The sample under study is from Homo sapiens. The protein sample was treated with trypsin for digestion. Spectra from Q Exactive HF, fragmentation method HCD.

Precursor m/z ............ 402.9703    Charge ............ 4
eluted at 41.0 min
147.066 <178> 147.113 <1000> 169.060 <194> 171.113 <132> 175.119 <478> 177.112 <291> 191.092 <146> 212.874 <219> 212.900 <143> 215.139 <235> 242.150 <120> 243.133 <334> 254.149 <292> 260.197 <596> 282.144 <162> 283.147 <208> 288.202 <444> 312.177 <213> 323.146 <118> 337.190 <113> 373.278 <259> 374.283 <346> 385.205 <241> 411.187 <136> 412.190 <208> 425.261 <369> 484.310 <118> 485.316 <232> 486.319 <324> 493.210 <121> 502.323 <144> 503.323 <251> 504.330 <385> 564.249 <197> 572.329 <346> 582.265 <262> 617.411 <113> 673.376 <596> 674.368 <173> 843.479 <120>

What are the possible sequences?
NAHSTAIAGLTFLHR
Conf.: confident

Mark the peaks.
169.060 b2-17, 175.119 y1, 242.150 int. IAG, 312.177 y2, 323.146 b3, 337.190 y5^2+, 425.261 y3, 493.210 b5-18, 564.249 b6-18, 572.329 y4, 582.265 b6, 673.376 y5, 843.479 y7

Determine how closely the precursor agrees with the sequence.
The expected m/z is 402.9706, making the error -0.7 ppm.

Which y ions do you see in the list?
y1, y2, y3, y4, y5 and y7.